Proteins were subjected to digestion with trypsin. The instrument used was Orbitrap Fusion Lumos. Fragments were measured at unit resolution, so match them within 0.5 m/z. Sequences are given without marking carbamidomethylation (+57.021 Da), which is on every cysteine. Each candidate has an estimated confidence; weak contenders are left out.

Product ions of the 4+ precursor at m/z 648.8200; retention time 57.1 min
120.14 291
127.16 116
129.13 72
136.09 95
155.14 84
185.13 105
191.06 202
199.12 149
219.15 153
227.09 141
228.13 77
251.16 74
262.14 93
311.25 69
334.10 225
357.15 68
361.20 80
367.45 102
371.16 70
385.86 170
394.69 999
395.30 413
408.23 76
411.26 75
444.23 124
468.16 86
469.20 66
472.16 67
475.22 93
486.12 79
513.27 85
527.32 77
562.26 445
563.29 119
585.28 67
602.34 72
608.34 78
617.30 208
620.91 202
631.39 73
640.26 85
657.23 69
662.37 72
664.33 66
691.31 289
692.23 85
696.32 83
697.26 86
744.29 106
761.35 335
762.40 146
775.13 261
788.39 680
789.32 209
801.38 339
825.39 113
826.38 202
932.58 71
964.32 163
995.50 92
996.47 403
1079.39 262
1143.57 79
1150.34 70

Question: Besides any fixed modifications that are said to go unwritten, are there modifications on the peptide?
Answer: None.

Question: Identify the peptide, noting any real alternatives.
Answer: NNGSEVQSLDPHKIEGVPESNVSR
Posterior probability: 98%

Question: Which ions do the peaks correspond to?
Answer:
394.69 → y7(2+)
788.39 → y7
562.26 → y5
996.47 → y18(2+)
691.31 → y6
775.13 → y14(2+)
789.32 → y7 13C
444.23 → y8(2+)
563.29 → y5 13C
825.39 → b15(2+)
475.22 → y4
262.14 → y2
692.23 → y6 13C
640.26 → b12(2+)
361.20 → y3
932.58 → y17(2+)